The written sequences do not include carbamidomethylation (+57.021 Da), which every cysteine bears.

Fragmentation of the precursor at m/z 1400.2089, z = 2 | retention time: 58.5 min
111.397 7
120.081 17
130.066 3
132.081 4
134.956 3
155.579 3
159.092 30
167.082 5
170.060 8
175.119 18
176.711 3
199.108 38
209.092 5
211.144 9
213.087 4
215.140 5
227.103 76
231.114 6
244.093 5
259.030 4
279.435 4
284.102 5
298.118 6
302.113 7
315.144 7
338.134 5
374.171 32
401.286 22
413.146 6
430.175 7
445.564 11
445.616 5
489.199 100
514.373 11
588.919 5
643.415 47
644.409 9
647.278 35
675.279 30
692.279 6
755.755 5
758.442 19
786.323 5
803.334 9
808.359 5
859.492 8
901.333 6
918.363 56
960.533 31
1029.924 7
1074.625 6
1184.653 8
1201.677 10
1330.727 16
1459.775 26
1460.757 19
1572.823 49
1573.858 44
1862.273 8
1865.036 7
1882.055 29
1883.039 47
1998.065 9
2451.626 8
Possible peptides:
1. PEFDWQDPLVLEEQLTTDEILIR: 0.99
Mods: none | Calculated mass: 2798.4014 Da | Protein match: Glutaryl-CoA dehydrogenase, mitochondrial (GCDH, Q92947) | Protein's organism: Homo sapiens | Measured neutral mass: 2798.403 Da | Order taken from the database: P1-E2, P8-L11, Q14-L15
Assigned peaks: 120.081 [F immonium] | 159.092 [W immonium] | 175.119 [y1] | 199.108 [a2] | 209.092 [b2-H2O] | 211.144 [internal PL] | 213.087 [internal DP] | 215.140 [internal LT] | 227.103 [b2] | 244.093 [internal QD] | 302.113 [internal DW] | 315.144 [internal WQ] | 374.171 [b3] | 401.286 [y3] | 430.175 [internal DWQ] | 489.199 [b4] | 514.373 [y4] | 643.415 [y5] | 675.279 [b5] | 758.442 [y6] | 803.334 [b6] | 859.492 [y7] | 901.333 [b7-NH3] | 918.363 [b7] | 960.533 [y8] | 1184.653 [y10-NH3] | 1201.677 [y10] | 1330.727 [y11] | 1459.775 [y12] | 1865.036 [y16-NH3] | 1882.055 [y16]

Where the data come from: Taxonomy: Homo sapiens. Enzyme: trypsin. Precursor fragmentation: HCD.